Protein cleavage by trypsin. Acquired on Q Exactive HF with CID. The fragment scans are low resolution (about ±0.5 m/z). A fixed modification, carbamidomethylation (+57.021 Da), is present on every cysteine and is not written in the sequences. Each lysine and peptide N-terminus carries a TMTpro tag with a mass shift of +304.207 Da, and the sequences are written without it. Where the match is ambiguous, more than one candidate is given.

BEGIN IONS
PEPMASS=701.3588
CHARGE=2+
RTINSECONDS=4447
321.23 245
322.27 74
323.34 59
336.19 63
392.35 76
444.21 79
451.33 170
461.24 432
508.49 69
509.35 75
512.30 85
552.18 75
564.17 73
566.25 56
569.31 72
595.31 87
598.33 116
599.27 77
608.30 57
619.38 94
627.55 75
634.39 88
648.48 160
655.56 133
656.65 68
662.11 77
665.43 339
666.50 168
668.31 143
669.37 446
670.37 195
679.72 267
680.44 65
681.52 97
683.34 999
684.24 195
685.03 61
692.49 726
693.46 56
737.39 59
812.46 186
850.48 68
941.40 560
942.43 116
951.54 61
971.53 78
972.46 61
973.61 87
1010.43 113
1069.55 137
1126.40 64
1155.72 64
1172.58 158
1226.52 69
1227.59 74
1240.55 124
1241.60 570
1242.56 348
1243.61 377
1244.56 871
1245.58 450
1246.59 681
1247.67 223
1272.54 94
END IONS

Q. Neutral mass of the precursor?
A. 1400.703 Da, where the mass equals 2 times (m/z − 1.00728).

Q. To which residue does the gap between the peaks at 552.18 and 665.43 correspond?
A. The gap comes to 113.25. The residue that fits is leucine or isoleucine (L/I), residue mass 113.08.

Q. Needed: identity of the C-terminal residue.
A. Arginine, R.

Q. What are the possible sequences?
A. SCLFEQGTR
Confidence: 99%
Not ruled out: -

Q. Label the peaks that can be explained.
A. 692.49 precursor-H2O(2+); 941.40 b5; 461.24 y4; 665.43 b3; 812.46 b4; 666.50 b3 13C; 1069.55 b6; 942.43 b5 13C; 1010.43 y8; 444.21 y4-NH3; 392.35 b1; 552.18 b2; 1227.59 b8; 850.48 y7; 737.39 y6

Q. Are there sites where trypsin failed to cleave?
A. Zero missed sites.